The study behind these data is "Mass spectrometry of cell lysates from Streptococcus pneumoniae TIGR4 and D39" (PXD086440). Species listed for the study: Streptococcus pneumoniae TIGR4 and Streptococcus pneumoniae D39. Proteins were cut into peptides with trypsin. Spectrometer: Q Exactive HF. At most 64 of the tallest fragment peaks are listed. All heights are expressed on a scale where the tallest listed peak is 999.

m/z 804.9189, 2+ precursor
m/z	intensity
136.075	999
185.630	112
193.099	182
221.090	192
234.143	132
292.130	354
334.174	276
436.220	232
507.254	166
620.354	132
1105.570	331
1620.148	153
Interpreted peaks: y2 +SK (234.143), y4 +AM (436.220), y5 +A (507.254), y6 +I (620.354), y11 (1105.570), b3 +IGY (334.174), internal GY (221.090), internal GYA (292.130), imm. Y (136.075)
Proposed peptide: IGYAVGEADIIAAMSK - 0.90
Mods: none | Molecular formula: C71H117N17O23S | Calculated monoisotopic mass: 1607.8229 Da | Share of listed intensity explained: 86% | Protein: Aminotransferase (aspC, A0A0H2ZNI6) | Location: 247-262 | Organism: Streptococcus pneumoniae | Observed mass: 1607.823 Da | Order taken from the database: I1-Y3, A4-V5, G6-I10, A13-M14, S15-K16